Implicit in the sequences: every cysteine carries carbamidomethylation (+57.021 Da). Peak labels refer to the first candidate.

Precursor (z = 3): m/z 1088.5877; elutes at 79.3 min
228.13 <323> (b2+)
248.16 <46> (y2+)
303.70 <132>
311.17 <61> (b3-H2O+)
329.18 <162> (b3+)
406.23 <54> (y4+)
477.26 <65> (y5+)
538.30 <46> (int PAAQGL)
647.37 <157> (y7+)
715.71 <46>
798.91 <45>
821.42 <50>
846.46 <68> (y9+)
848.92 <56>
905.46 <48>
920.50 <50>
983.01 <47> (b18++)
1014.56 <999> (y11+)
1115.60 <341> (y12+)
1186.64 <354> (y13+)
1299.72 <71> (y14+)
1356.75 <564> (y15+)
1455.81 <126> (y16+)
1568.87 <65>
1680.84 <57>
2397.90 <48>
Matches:
#1 VQTMSQTLVNHKNDVLVGIATPAAQGLASATK - good, 90%
PTMs: none | Theoretical neutral mass: 3262.7344 Da | Precursor error: +2.1 ppm | Intensity explained: 85% | Backbone bonds with an ion: 13 of 31 | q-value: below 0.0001 | Order not shown by the fragments: V1-Q2, M4-L16, P22-A23, A24-Q25, G26-L27, S29-A30, T31-K32

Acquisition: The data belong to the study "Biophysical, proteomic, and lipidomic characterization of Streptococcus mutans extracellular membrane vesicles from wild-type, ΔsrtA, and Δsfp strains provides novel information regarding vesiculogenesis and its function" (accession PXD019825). The sample was prepared from Streptococcus mutans serotype C. Sample conditions: material: cytoplasmic membrane; medium: Terleckyj defined medium; genotype: srtA deletion. Protein digestion was performed with trypsin. Instrument of acquisition: Q Exactive HF.